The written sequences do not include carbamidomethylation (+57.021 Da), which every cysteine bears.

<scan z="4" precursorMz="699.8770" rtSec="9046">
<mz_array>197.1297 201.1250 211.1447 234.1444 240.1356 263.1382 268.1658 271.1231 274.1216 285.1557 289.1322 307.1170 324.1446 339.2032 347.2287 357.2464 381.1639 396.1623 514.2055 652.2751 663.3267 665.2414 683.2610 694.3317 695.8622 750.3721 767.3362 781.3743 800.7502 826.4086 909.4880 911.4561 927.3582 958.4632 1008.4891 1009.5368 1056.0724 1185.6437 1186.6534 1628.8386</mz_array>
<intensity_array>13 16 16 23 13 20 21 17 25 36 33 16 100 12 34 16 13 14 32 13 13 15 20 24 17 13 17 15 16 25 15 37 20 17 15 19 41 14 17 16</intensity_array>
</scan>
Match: GQVLCKPGSIKPHTHFTGEVYILSK 0.90
Modifications: only the fixed ones
Molecular formula: C127H202N34O35S
Theoretical neutral mass: 2795.4793 Da
Precursor error: -0.1 ppm
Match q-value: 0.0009
Organism: Cupriavidus metallidurans
Measured neutral mass: 2795.479 Da
Order not fixed by the main ion series: G1-V3, L4-K6, P7-K11, P12-I22, S24-K25
Explained peaks: y2 234.1444; b3 285.1557; y3 347.2287; y19^2 1056.0724; y14 1628.8386

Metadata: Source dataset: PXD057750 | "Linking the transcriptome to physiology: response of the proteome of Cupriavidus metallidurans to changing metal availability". The sample originates from Cupriavidus metallidurans CH34. Conditions of this sample: medium: Tris-buffered mineral salt medium with sodium gluconate. Digest: trypsin. Spectra were acquired by HCD fragmentation; the instrument was Orbitrap Exploris 480.